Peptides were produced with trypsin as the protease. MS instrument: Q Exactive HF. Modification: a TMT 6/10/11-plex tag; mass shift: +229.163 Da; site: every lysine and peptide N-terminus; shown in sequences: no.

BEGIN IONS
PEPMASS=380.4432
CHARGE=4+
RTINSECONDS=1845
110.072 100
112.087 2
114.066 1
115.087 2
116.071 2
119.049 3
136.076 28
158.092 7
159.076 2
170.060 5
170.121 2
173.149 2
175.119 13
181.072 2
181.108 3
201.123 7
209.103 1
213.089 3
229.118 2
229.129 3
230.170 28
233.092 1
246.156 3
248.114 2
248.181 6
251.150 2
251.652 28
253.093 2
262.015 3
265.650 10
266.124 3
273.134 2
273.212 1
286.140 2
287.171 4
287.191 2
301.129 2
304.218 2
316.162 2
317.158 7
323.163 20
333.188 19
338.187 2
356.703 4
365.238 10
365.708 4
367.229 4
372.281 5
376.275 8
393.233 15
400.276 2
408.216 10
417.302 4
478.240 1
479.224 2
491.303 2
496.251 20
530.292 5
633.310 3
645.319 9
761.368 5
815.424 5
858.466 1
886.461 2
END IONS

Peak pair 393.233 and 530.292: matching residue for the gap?
gap=137.059; residue=histidine (H); residue mass=137.059

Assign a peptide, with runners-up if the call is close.
YHDLGAHYSAR
Conf.: 0.99

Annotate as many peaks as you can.
175.119 (y(1)); 246.156 (y(2)); 333.188 (y(3)); 496.251 (y(4)); 633.310 (y(5)); 317.158 (y(5)++); 761.368 (y(7)); 393.233 (b(1)); 530.292 (b(2)); 265.650 (b(2)++); 645.319 (b(3)); 323.163 (b(3)++); 815.424 (b(5)); 408.216 (b(5)++); 886.461 (b(6)); 158.092 (y(1)-NH3); 229.129 (y(2)-NH3); 316.162 (y(3)-NH3); 478.240 (y(4)-H2O); 479.224 (y(4)-NH3); 365.238 (a(1)); 858.466 (a(6)); 159.076 (internal-SA); 181.108 (internal-AH-CO); 201.123 (internal-DL-CO); 209.103 (internal-AH); 229.118 (internal-DL); 253.093 (internal-HD); 266.124 (internal-GAH); 273.134 (internal-HY-CO); 286.140 (internal-DLG); 301.129 (internal-HY); 110.072 (imm(H)); 112.087 (imm(R-NH3)); 136.076 (imm(Y)); 230.170 (whole tag)

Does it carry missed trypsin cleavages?
No missed sites.

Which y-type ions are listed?
y1, y2, y3, y4, y5 and y7.

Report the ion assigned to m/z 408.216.
Peak at m/z 408.216, assigned b(5)++: the first 5 residues (YHDLG), charge 2+.